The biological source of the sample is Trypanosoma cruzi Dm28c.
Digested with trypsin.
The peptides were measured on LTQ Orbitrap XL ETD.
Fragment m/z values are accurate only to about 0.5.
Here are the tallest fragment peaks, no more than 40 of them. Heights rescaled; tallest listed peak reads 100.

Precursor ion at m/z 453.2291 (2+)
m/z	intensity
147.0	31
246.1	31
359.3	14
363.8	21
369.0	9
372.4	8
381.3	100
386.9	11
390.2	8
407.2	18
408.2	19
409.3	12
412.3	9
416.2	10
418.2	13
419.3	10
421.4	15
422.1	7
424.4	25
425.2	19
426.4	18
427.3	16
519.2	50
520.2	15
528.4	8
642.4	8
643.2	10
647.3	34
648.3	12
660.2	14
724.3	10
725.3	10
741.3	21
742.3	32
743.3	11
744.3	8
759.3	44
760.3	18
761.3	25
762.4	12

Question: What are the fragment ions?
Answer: y(1) 147.0, y(2) 246.1, y(3) 359.3, y(6)(2+) 381.3, y(4) 519.2, y(4) 13C 520.2, b(6)-H2O 642.4, b(6)-NH3 643.2, y(5) 647.3, y(5) 13C 648.3, b(6) 660.2, b(7)-H2O 741.3, b(7) 759.3, b(7) 13C 760.3, y(6) 761.3, y(6) 13C 762.4

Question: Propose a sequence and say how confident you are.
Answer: GSNQC(+57.02)LVK
Chance of being right: 99%

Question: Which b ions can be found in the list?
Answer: b6 and b7.

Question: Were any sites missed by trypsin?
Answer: Zero missed sites.